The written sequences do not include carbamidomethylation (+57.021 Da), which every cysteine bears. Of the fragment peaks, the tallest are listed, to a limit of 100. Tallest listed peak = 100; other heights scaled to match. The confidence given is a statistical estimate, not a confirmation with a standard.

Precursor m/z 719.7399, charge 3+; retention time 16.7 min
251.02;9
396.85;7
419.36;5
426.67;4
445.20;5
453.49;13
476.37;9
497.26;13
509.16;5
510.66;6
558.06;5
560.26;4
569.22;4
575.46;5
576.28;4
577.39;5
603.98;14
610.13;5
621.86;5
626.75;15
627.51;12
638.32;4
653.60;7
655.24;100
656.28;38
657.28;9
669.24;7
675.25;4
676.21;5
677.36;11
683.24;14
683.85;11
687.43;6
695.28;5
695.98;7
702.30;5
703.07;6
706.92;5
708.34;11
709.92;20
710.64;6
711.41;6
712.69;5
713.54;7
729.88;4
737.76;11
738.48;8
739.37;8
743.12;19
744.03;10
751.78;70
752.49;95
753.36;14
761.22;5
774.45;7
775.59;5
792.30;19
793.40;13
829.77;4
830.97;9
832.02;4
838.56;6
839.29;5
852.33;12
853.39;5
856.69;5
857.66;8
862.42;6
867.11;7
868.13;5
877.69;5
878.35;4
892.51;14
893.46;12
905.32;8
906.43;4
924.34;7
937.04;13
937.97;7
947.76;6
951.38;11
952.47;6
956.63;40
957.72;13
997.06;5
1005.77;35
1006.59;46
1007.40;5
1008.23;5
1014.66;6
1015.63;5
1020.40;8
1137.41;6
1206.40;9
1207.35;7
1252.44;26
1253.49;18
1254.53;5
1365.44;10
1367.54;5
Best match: KRPDIEIVGEDLHPLAQVK
P(correct): 0.99
Modifications: none
Matched intensity: 48%
Backbone bonds with an ion: 14 of 18
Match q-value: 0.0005
Fragment assignments: 445.20 -> y4+, 655.24 -> y6+, 792.30 -> y7+, 905.32 -> y8+, 1020.40 -> y9+, 1206.40 -> y11+, 603.98 -> y11++, 709.92 -> y13++, 830.97 -> y15++, 937.04 -> y17++, 497.26 -> b4+, 610.13 -> b5+, 739.37 -> b6+, 852.33 -> b7+, 951.38 -> b8+, 476.37 -> b8++, 1137.41 -> b10+, 569.22 -> b10++, 1252.44 -> b11+, 626.75 -> b11++, 683.24 -> b12++, 751.78 -> b13++, 892.51 -> b16++, 956.63 -> b17++, 1005.77 -> b18++, 656.28 -> y6+ 13C, 853.39 -> b7+ 13C, 906.43 -> y8+ 13C, 952.47 -> b8+ 13C, 1207.35 -> y11+ 13C, 1253.49 -> b11+ 13C

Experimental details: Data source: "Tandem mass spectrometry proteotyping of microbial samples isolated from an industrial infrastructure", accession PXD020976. The enzyme used for digestion was trypsin. What were the spectra measured on? LTQ Orbitrap. The fragment scans are low resolution (about ±0.5 m/z).